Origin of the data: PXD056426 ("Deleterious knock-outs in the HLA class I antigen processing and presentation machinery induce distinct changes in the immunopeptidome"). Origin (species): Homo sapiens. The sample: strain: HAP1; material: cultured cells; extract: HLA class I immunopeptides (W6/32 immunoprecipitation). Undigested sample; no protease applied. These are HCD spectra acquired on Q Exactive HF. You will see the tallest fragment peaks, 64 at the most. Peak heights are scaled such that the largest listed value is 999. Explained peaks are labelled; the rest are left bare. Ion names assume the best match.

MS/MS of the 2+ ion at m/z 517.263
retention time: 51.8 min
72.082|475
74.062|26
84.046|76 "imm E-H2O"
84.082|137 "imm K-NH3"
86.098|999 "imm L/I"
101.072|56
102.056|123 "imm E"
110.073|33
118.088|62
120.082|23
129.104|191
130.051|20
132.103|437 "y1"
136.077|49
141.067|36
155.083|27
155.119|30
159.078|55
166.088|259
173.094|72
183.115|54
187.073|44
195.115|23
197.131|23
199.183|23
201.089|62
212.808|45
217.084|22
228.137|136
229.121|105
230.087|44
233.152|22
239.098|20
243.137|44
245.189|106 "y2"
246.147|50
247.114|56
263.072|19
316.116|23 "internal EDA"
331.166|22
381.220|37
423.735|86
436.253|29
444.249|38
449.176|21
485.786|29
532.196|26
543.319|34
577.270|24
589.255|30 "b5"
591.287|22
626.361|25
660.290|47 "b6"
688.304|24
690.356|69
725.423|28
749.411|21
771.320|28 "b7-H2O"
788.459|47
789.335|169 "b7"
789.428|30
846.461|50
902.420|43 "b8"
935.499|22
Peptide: KESEDAELL (prob. 0.99)
Modifications: none | Molecular formula: C43H72N10O19 | Matched intensity: 43% | Cleavages seen: 4 of 8 | Source protein: Regulator of microtubule dynamics protein 1 (RMDN1, Q96DB5) | Order not fixed by the main ion series: K1-D5
Probable second peptide in the scan: VM(ox)DSKIVQV [z=2] - 118.088 = y1, 246.147 = y2, 247.114 = b2, 449.176 = b4, 577.270 = b5, 690.356 = b6, 788.459 = y7, 789.428 = b7, 935.499 = y8